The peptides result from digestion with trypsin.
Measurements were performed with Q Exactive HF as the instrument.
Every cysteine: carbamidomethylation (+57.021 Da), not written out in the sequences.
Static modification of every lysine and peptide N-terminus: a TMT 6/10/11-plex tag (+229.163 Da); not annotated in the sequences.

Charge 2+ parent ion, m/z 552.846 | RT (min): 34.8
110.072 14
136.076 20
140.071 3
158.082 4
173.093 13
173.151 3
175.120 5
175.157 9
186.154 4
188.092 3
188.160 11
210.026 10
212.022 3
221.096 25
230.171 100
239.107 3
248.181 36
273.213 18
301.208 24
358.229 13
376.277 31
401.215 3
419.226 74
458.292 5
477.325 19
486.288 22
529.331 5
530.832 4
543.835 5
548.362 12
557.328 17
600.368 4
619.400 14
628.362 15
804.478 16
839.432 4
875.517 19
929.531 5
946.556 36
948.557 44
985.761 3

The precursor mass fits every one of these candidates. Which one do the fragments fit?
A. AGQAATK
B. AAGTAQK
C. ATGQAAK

AGQAATK, choice A. Per candidate, the matched b and y ions number 10 for A, 3 for B and 3 for C.

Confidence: very strong
Fragment matches:
376.277	y1
477.325	y2
548.362	y3
619.400	y4
804.478	y6
301.208	b1
358.229	b2
486.288	b3
557.328	b4
628.362	b5
273.213	a1
458.292	a3
529.331	a4
600.368	a5
543.835	parent-H2O++
230.171	intact tag